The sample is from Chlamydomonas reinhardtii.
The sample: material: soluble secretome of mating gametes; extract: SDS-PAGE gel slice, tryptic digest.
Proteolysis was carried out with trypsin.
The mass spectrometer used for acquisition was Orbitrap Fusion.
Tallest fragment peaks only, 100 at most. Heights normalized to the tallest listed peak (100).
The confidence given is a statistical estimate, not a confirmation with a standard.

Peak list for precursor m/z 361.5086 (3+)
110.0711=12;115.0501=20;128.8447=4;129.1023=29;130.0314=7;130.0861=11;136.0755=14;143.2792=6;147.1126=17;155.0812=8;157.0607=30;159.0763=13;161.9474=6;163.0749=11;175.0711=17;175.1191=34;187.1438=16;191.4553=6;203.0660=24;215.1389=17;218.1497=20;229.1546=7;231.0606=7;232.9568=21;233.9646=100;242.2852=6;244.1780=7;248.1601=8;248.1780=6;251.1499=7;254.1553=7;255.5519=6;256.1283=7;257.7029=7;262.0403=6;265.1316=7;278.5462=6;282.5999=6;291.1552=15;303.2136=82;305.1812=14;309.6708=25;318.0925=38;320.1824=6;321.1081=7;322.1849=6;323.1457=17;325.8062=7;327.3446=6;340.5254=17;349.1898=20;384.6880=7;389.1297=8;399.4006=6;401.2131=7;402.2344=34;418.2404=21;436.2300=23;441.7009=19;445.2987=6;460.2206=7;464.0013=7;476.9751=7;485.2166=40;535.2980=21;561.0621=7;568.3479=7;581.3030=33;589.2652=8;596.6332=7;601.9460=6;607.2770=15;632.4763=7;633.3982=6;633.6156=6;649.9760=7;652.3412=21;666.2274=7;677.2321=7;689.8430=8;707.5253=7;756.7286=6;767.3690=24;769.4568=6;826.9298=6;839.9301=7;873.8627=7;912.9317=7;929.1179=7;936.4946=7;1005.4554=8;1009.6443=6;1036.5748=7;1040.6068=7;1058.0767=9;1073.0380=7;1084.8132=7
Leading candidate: ISDDAYDKR
Conf.: 0.99
Modified residues: none; Chemical formula: C45H71N13O18; Theoretical neutral mass: 1081.5040 Da; Precursor mass error: -0.0 ppm; Backbone bonds with an ion: 8 of 8; From protein: CAP-Gly domain-containing protein (CHLRE_15g636300v5, A0A2K3CWG9); Protein positions: 135-143; Neutral mass: 1081.504 Da; Order not shown by the fragments: none
Labelled peaks: 303.2136 y2 | 485.2166 y8²⁺ | 318.0925 SDD internal | 175.1191 y1 | 581.3030 y4 | 767.3690 y6 | 652.3412 y5 | 418.2404 y3 | 441.7009 y7²⁺ | 291.1552 y4²⁺ | 136.0755 Y immonium | 389.1297 SDDA internal | 401.2131 y3-NH3